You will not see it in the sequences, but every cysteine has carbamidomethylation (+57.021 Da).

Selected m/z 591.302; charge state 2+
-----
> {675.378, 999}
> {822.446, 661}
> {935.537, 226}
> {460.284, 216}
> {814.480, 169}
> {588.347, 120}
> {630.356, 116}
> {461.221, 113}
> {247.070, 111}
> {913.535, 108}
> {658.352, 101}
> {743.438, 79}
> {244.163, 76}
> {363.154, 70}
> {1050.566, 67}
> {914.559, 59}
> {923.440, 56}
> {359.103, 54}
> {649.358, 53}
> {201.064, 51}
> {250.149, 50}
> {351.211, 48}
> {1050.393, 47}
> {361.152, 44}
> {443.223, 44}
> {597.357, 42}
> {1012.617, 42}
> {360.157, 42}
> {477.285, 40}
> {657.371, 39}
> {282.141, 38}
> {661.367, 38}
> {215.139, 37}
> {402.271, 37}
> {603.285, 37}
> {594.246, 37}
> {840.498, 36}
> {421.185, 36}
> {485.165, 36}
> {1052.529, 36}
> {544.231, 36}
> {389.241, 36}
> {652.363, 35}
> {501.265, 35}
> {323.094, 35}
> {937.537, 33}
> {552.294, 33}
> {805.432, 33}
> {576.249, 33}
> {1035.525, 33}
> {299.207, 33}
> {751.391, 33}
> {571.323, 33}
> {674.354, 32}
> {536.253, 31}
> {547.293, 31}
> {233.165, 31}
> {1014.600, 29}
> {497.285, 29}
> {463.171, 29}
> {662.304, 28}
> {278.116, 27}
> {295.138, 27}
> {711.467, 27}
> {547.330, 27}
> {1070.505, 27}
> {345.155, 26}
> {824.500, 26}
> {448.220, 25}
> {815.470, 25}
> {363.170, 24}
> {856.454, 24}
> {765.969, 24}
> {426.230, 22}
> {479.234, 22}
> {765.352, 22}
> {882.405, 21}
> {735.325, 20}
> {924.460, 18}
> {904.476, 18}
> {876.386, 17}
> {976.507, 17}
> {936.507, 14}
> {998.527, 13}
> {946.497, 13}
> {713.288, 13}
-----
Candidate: MDLFSQALTR
Match probability: 99%
Could also be: n/a
Modifications: none
Chemical formula: C51H84N14O16S
Explained intensity: 49%
Backbone bonds with an ion: 6 of 9
Taxon: Mus musculus
Annotated peaks: y(4) = 460.284, y(5) = 588.347, y(6) = 675.378, y(7) = 822.446, y(8) = 935.537, y(9) = 1050.566, b(2) = 247.070, b(3) = 360.157, y(5)-NH3 = 571.323, y(6)-H2O = 657.371, y(6)-NH3 = 658.352, y(7)-NH3 = 805.432, b(5)-H2O = 576.249, int. LT = 215.139

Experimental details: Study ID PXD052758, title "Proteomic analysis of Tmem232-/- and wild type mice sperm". Organism of origin: Mus musculus. Recorded for this sample: material: sperm from caudal epididymis; time: 8 weeks old; multiplexed genotypes: Tmem232 knockout and wild type. Protease: trypsin. Source instrument: timsTOF Pro. Peaks come from MaxQuant's processed lists, in which most multiply charged fragments are given as 1+.